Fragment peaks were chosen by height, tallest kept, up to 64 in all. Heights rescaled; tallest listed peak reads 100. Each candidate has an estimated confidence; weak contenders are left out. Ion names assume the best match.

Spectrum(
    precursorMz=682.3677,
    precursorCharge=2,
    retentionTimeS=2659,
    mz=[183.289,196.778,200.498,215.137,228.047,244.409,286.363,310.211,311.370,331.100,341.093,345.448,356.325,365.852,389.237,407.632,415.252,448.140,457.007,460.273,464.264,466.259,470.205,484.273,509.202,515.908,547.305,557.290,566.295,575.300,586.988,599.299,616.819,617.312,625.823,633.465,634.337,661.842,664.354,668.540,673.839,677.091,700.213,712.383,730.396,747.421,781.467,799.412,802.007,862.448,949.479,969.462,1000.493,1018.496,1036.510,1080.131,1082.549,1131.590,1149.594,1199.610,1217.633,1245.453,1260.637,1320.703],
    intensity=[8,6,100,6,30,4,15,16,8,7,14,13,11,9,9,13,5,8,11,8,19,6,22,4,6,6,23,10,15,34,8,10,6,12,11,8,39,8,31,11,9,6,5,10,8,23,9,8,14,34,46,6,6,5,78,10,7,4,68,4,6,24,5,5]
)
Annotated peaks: [(1036.510, "y10+"), (1149.594, "y11+"), (949.479, "y9+"), (634.337, "y6+"), (575.300, "y11++"), (862.448, "y8+"), (547.305, "y5+"), (747.421, "y7+"), (310.211, "b3-H2O+"), (566.295, "y11-H2O++"), (617.312, "b6+"), (625.823, "y12++"), (599.299, "b6-H2O+"), (712.383, "b7-H2O+"), (389.237, "y3+"), (730.396, "b7+"), (460.273, "y4+"), (799.412, "b8-H2O+"), (215.137, "b2+"), (616.819, "y12-H2O++"), (415.252, "b4+"), (1018.496, "y10-H2O+"), (1131.590, "y11-H2O+"), (1199.610, "b12-H2O+"), (484.273, "b5-H2O+")]
Candidate peptides: {"ITLSSDLSSALEK": "99%"}
Precursor error: -2.5 ppm
Intensity explained: 49%
Bonds covered: 10 of 12
Species: Bombyx mori

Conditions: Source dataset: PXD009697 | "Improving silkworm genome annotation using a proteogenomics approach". Taxon: Bombyx mori. Protease used: trypsin. Mass spectrometer: LTQ Orbitrap.